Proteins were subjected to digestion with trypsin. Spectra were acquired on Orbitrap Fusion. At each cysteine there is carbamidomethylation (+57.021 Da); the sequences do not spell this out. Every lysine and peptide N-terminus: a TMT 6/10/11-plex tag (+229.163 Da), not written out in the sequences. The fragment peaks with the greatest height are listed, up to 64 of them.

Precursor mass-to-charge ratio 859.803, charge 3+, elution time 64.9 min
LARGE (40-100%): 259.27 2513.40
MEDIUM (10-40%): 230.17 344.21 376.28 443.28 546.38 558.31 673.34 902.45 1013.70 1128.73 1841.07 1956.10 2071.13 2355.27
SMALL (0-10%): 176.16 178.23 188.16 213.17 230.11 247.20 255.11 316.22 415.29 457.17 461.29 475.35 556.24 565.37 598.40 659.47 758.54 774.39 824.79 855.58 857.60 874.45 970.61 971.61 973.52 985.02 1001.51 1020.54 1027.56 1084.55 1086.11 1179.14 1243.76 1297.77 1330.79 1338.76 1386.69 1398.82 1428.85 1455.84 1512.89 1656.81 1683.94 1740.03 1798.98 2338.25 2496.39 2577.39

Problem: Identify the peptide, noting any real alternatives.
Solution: {"NVN(deam)DTQVM(ox)VSDDRVVIAVK": "near certain, 99%"}

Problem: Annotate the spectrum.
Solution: y8+ (1128.73), b3+ (558.31), y7+ (1013.70), whole tag (230.17), b1+ (344.21), y16-CH4SO+ (1956.10), b4+ (673.34), y1+ (376.28), y15-CH4SO+ (1841.07), y3+ (546.38), b6+ (902.45), b2+ (443.28), y17-CH4SO+ (2071.13), y4+ (659.47), y5+ (758.54), a2+ (415.29), b7+ (1001.51), a7+ (973.52), y2+ (475.35), y6+ (857.60), parent+ (2577.39), b5+ (774.39), a1+ (316.22), y9+ (1243.76), a6+ (874.45), b13-CH4SO+ (1656.81), y14-CH4SO+ (1740.03), b8-CH4SO+ (1084.55), y12-CH4SO+ (1512.89), y10+ (1330.79)

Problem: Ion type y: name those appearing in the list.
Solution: y1, y2, y3, y4, y5, y6, y7, y8, y9 and y10.

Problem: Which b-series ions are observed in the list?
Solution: b1, b2, b3, b4, b5, b6 and b7.